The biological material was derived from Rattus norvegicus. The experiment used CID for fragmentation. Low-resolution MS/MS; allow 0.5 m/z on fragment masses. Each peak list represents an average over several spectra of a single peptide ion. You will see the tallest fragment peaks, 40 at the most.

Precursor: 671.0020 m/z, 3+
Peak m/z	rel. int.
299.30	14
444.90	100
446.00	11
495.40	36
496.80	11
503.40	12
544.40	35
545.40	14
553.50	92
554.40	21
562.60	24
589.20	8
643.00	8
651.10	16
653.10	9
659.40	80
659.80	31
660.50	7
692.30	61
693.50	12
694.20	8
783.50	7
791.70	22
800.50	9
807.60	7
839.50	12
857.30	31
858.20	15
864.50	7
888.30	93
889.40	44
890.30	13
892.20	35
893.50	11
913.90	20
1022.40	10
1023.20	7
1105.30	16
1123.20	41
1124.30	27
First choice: NALISHLDGTTPVCEDIGR 99%
Modified residues: none
Theoretical neutral mass: 2009.9840 Da
Backbone bonds with an ion: 8 of 18
From protein: Cytochrome b-c1 complex subunit 1, mitochondrial (Uqcrc1, Q68FY0)
Location: 397-415
Marked peaks:
mz,ion
589.20,y5
692.30,y6
888.30,y8
444.90,y8(2+)
495.40,y9(2+)
800.50,y15(2+)
857.30,y16(2+)
913.90,y17(2+)
299.30,b3
864.50,b8
1022.40,b10
562.60,b11(2+)
553.50,b11-H2O(2+)
889.40,y8 M+1